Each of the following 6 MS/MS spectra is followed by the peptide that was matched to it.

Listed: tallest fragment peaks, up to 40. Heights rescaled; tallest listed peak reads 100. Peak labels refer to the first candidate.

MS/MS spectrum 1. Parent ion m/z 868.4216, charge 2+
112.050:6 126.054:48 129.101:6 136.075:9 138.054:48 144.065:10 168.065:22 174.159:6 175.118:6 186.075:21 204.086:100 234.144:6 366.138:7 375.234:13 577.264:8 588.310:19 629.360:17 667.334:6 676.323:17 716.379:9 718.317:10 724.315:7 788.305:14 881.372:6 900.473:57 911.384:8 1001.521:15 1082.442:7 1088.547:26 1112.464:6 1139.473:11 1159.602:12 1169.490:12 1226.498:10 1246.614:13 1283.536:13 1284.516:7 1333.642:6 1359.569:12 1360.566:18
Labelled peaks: 234.144 = y_2 +SK, 629.360 = y_6, 716.379 = y_7 +S, 900.473 = y_9 +PS, 1001.521 = y_10 +T, 1088.547 = y_11 +S, 1159.602 = y_12 +A, 1246.614 = y_13 +S, 1333.642 = y_14 +S, 667.334 = y_14++, 129.101 = y_1-H2O
Suggested sequence: VSESSSASTPSSPAQVSK
Chance of being right: 0.90
Other contenders: nothing close
Molecular formula: C70H118N20O31

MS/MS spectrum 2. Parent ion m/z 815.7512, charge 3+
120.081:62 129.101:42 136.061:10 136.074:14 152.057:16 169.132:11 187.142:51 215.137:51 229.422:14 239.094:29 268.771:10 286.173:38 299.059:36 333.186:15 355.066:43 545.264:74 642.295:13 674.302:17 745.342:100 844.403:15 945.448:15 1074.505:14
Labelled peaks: 333.186 = y_3 +SAR, 545.264 = y_5 +PD, 674.302 = y_6 +E, 745.342 = y_7 +A, 844.403 = y_8 +V, 945.448 = y_9 +T, 1074.505 = y_10 +E, 215.137 = b_2 +TI, 286.173 = b_3 +A, 187.142 = a_2
Suggested sequence: TIAVGTITEETIAAETVAEPDSAR
Chance of being right: 0.90
Other contenders: nothing close
Molecular formula: C103H173N27O41

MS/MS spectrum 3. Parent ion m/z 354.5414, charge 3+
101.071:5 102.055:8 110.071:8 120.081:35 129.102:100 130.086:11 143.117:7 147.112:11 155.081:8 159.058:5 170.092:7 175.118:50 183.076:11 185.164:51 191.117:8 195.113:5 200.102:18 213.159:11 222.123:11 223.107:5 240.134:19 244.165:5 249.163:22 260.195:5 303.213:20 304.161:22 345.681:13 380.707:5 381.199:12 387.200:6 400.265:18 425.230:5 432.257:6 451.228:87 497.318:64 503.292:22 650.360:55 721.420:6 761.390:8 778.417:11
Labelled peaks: 175.118 = y_1 +R, 303.213 = y_2 +K, 432.257 = y_3 +E, 503.292 = y_4 +A, 650.360 = y_5 +F, 778.417 = y_6 +Q, 425.230 = y_7++ +A, 213.159 = b_2 +LV, 761.390 = y_6-NH3, 380.707 = y_6-H2O++, 381.199 = y_6-NH3++, 185.164 = a_2, 101.071 = imm Q, 102.055 = imm E, 120.081 = imm F
Suggested sequence: LVAQFAEKR
Chance of being right: 0.99
Other contenders: nothing close
Molecular formula: C48H80N14O13

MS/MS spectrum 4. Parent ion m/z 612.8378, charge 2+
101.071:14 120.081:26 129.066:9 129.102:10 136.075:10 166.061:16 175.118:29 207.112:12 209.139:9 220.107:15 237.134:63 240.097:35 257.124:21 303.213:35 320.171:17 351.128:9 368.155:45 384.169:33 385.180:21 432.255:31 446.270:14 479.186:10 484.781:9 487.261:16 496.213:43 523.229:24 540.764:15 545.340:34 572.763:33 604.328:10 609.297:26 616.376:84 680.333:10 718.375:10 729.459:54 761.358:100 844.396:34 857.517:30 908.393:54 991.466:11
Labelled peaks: 175.118 = y_1 +R, 303.213 = y_2 +K, 432.255 = y_3 +E, 545.340 = y_4 +I, 616.376 = y_5 +A, 729.459 = y_6 +L, 857.517 = y_7 +Q, 240.097 = b_2 +[Gln->pyro-Glu]-QQ, 368.155 = b_3 +Q, 496.213 = b_4 +Q, 609.297 = b_5 +L, 680.333 = b_6 +A, 484.781 = y_8-NH3++, 351.128 = b_3-NH3, 479.186 = b_4-NH3, 604.328 = parent-NH3++, 257.124 = internal-QQ, 385.180 = internal-QQQ, 101.071 = imm Q
Suggested sequence: [Gln->pyro-Glu]-QQQQLAIEKR
Chance of being right: 0.99
Other contenders: nothing close
Molecular formula: C52H89N17O17

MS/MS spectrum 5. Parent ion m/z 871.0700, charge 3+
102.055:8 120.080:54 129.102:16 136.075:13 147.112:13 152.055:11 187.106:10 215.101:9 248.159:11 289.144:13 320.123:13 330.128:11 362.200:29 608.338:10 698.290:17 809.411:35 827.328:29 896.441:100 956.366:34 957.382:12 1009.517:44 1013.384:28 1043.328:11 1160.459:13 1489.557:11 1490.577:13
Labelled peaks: 147.112 = y_1 +K, 248.159 = y_2 +T, 362.200 = y_3 +N, 608.338 = y_5 +FV, 809.411 = y_7 +SN, 896.441 = y_8 +S, 1009.517 = y_9 +L, 698.290 = b_6, 827.328 = b_7 +E, 956.366 = b_8 +E, 1013.384 = b_9 +G, 1160.459 = b_10 +F, 1489.557 = b_13 +DVD, 129.102 = y_1-H2O, 187.106 = internal-DV-CO, 215.101 = internal-DV, 320.123 = internal-GFD, 330.128 = internal-AEE, 102.055 = imm E, 120.080 = imm F
Suggested sequence: HVNEM[Oxidation]AEEGFDVDLLSSNFVNTK
Chance of being right: 0.99
Other contenders: nothing close
Molecular formula: C112H171N29O41S

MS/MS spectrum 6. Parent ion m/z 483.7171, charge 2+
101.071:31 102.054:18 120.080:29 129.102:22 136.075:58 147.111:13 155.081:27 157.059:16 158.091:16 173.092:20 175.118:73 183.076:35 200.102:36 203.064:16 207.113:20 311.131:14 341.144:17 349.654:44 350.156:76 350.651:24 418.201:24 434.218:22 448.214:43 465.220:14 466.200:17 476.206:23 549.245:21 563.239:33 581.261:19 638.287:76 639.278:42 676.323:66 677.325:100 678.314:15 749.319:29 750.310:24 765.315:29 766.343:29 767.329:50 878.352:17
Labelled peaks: 175.118 = y_1 +R, 418.201 = y_3 +NE, 581.261 = y_4 +Y, 638.287 = y_5 +G, 766.343 = y_6 +Q, 158.091 = y_1-NH3, 749.319 = y_6-NH3, 183.076 = b_2-H2O, 311.131 = b_3-H2O, 102.054 = a_1, 173.092 = a_2, 101.071 = imm Q, 136.075 = imm Y
Suggested sequence: EAQGYNER
Chance of being right: 0.98
Other contenders: nothing close
Molecular formula: C39H59N13O16

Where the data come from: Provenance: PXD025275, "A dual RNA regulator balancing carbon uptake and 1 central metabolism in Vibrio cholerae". In terms of species, the sample is from Vibrio cholerae O1 biovar El Tor str. N16961. Co-immunoprecipitation proteomics to identify proteins binding the small protein VcdP in Vibrio cholerae. Wild-type cells carrying an empty vector control or a SPA-tagged VcdP over-expression plasmid were pulled down with anti-FLAG antibody, in three replicates each. Sample details: material: cell lysate immunoprecipitate; genotype: wild type with SPA-tagged vcdP over-expression plasmid; treatment: anti-FLAG pull-down; medium: LB; time: mid-log phase. enzyme=trypsin. Instrument: Q Exactive Plus, HCD.